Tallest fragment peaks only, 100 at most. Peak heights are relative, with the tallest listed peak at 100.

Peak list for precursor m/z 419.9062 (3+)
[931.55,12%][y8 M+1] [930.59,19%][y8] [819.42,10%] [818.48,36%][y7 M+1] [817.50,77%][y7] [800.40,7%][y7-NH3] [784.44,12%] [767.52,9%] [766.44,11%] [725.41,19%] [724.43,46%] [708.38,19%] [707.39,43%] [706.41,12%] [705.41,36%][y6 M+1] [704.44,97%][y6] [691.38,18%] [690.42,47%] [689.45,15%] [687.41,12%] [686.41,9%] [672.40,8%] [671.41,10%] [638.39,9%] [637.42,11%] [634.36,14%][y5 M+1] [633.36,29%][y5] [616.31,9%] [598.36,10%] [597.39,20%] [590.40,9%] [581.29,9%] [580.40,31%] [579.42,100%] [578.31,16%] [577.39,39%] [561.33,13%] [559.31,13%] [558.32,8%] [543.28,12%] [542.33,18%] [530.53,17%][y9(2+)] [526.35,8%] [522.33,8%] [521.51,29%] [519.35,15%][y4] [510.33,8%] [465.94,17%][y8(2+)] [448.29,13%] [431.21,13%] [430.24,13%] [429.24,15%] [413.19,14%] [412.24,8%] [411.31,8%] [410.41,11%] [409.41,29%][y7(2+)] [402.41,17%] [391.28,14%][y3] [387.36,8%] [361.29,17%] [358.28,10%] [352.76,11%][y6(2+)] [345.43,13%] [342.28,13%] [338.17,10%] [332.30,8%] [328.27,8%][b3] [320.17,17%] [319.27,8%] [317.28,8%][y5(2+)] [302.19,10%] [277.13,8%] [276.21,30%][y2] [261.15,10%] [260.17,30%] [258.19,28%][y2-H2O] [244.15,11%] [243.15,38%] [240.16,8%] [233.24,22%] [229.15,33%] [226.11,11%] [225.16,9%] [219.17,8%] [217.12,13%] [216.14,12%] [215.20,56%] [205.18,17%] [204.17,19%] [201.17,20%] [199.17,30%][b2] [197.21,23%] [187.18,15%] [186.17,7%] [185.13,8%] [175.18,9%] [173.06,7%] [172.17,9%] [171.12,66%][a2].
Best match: VVEIIANKDEK [0.99]
Molecular formula: C55H96N14O19
Bonds covered: 8 of 10
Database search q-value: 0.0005
Order not fixed by the main ion series: E10-K11

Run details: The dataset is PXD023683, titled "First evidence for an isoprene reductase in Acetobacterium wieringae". The sample: organism: enrichment culture (Acetobacterium wieringae and Comamonas sp.); material: cells; medium: H2/bicarbonate minimal medium; treatment: no isoprene; time: 10 days. Enzymatic digestion was performed using trypsin. The peptide ions were fragmented by HCD; the mass spectrometer was Orbitrap Fusion Lumos. The fragment scans are low resolution (about ±0.5 m/z).